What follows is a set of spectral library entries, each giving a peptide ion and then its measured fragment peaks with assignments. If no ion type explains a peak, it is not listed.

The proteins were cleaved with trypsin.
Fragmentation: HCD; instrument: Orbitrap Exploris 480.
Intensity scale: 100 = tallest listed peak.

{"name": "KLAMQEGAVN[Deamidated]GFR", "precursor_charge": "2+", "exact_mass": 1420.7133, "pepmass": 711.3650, "mz_array": [120.080, 158.092, 175.119, 242.185, 379.208, 494.230, 702.856, 703.360, 721.360, 850.405, 961.435, 978.464, 1109.502, 1180.536, 1181.540, 1293.620], "intensity_array": [35, 31, 68, 22, 87, 34, 16, 17, 40, 33, 19, 30, 37, 79, 100, 28], "label": ["imm F", "y1-NH3", "y1", "b2", "y3", "y4", "precursor-NH3++", "precursor-NH3++ isotope", "y7", "y8", "y9-NH3", "y9", "y10", "y11", "y11 isotope", "y12"]}
ID confidence: confident, 99%

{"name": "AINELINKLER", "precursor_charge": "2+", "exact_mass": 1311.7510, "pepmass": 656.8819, "mz_array": [157.132, 175.118, 185.127, 299.170, 357.173, 428.208, 564.819, 659.380, 772.464, 885.550, 1014.594, 1111.609, 1128.631], "intensity_array": [100, 39, 37, 22, 19, 21, 34, 45, 68, 49, 29, 18, 75], "label": ["a2", "y1", "b2", "b3", "internal-INE", "b4", "y9++", "y5", "y6", "y7", "y8", "y9-NH3", "y9"]}
ID confidence: confident, 99%

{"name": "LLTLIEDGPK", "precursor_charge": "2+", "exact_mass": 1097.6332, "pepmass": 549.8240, "mz_array": [129.101, 130.085, 147.112, 199.179, 227.174, 244.163, 301.185, 545.257, 658.335, 771.418, 872.466], "intensity_array": [100, 15, 30, 78, 28, 36, 35, 26, 34, 19, 63], "label": ["y1-H2O", "y1-NH3", "y1", "a2", "b2", "y2", "y3", "y5", "y6", "y7", "y8"]}
ID confidence: confident, 99%

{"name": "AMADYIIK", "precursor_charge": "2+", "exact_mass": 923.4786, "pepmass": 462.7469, "mz_array": [129.101, 130.085, 136.074, 147.112, 175.088, 203.083, 260.195, 350.132, 536.341, 722.402], "intensity_array": [100, 23, 99, 41, 77, 20, 27, 42, 12, 51], "label": ["y1-H2O", "y1-NH3", "imm Y", "y1", "a2", "b2", "y2", "internal-ADY", "y4", "y6"]}
ID confidence: confident, 98%

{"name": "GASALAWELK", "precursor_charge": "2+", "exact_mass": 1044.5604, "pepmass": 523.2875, "mz_array": [129.065, 129.101, 130.085, 147.112, 159.091, 198.086, 216.096, 260.195, 269.123, 575.317, 646.352, 759.437, 830.477, 917.506], "intensity_array": [43, 100, 31, 62, 33, 31, 24, 36, 23, 35, 47, 43, 22, 19], "label": ["b2", "y1-H2O", "y1-NH3", "y1", "imm W", "b3-H2O", "b3", "y2", "b4-H2O", "y4", "y5", "y6", "y7", "y8"]}
ID confidence: confident, 99%

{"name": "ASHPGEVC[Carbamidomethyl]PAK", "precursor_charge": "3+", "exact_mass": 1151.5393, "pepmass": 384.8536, "mz_array": [110.071, 129.102, 130.086, 133.043, 141.066, 147.113, 159.076, 200.139, 218.150, 296.134, 315.203, 475.228, 579.251, 857.421], "intensity_array": [22, 100, 13, 16, 4, 19, 4, 4, 10, 6, 15, 5, 10, 5], "label": ["imm H", "y1-H2O", "y1-NH3", "imm C(cam)", "b2-H2O", "y1", "b2", "y2-H2O", "y2", "b3", "y3", "y4", "b6", "y8"]}
ID confidence: confident, 99%